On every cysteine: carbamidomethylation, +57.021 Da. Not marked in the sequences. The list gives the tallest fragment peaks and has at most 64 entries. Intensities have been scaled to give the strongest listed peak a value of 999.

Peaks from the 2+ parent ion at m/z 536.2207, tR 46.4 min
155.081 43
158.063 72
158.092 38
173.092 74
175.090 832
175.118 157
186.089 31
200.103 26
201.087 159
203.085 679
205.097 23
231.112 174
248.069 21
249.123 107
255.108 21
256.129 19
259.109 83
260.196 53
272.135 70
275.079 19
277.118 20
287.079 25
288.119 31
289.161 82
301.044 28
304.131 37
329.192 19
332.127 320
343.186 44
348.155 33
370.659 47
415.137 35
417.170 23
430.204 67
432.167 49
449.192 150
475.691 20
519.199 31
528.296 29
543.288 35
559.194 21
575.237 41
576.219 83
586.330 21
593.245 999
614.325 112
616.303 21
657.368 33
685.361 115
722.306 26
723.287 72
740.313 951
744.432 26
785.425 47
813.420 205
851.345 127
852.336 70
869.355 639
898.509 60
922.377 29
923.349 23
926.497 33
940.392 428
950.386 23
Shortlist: {"MAEFGSCNR": 0.99}
Modified residues: only the fixed ones | Chemical formula: C42H66N14O15S2 | Calculated mass: 1070.4273 Da | Precursor error: -0.5 ppm | Explained intensity: 81% | Cleavages seen: 7 of 8 | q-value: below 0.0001 | Source protein: Threonine--tRNA ligase (thrS, Q5LTX8) | Organism: Ruegeria pomeroyi | Neutral mass: 1070.427 Da
Peaks accounted for: y5 = 593.245, y6 = 740.313, a2 = 175.090, b2 = 203.085, y7 = 869.355, y8 = 940.392, b3 = 332.127, internal-AE = 201.087, y1 = 175.118, y3 = 449.192, y7-18 = 851.345, internal-EF-28 = 249.123, internal-EF-18 = 259.109, y5-17 = 576.219, y2 = 289.161, internal-AE-28 = 173.092, y6-17 = 723.287, y2-17 = 272.135, y7-17 = 852.336, y3-17 = 432.167, y6^2 = 370.659, y5-18 = 575.237, y1-17 = 158.092, a3 = 304.131, internal-AEF = 348.155, y4-17 = 519.199, y5-18^2 = 288.119, y8-18 = 922.377, y6-18 = 722.306, internal-FG = 205.097, internal-SC = 248.069, internal-EF = 277.118, internal-CN = 275.079
Probable second peptide in the scan: RGTDLAAQIK [z=2] - y2 = 260.196, b4 = 430.204, b5 = 543.288, b6 = 614.325, b7 = 685.361, b8 = 813.420

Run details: Species listed for the study: Alteromonas macleodii and Ruegeria pomeroyi DSS-3. Protein extracts, tryptic digest; trap and C18 Reprosil-Gold nanoLC column, 190 min formic acid/acetonitrile gradient; Orbitrap Fusion, orbitrap MS1 at 240000 resolution, data-dependent ion-trap MS/MS, label-free. The sample: strain: DSS-3; material: cells; medium: acetate. The digest was prepared with trypsin. Data acquired on Orbitrap Fusion.